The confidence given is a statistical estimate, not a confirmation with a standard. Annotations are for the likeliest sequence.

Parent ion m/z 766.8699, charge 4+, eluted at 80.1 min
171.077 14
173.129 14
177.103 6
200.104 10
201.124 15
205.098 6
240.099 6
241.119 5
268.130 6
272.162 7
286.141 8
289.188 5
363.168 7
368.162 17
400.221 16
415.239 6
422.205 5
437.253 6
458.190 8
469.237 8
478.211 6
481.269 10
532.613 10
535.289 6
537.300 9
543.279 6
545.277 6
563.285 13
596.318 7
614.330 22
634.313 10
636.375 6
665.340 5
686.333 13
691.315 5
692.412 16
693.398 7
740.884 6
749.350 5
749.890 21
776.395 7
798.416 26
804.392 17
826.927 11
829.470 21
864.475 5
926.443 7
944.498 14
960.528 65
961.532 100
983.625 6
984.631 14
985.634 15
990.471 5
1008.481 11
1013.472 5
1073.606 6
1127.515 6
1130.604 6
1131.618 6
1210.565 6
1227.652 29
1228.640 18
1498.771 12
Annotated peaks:
- a2, 177.10
- b2, 205.10
- int(P[+15.9949]GP), 268.13
- int(DGL), 286.14
- y7²⁺, 415.24
- int(P[+15.9949]GPPG), 422.21
- y15³⁺, 532.61
- y11²⁺, 614.33
- y20³⁺, 686.33
- y6, 692.41
- y14-H2O²⁺, 740.88
- y14²⁺, 749.89
- y15²⁺, 798.42
- y16²⁺, 826.93
- y7, 829.47
- y8, 944.50
- b11-H2O, 990.47
- b11, 1008.48
- y10, 1130.60
- y10 iso1, 1131.62
- y11, 1227.65
- y14, 1498.77
Rank 1: GFP[+15.9949]GPPGPDGLP[+15.9949]GSM[+15.9949]GPP[+15.9949]GTPSVDHGFLVTR
How sure: 0.15
Could also be: GFPGPP[+15.9949]GPDGLP[+15.9949]GSM[+15.9949]GPP[+15.9949]GTPSVDHGFLVTR [0.15]; none of these [0.70]
The site of the modification is ambiguous.
Neutral mass: 3063.450 Da

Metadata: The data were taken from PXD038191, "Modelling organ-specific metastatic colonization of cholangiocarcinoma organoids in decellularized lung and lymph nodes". Sample species: Homo sapiens. For digestion, trypsin was used. Mass spectrometer: Orbitrap Fusion Lumos. Fragmentation method: HCD.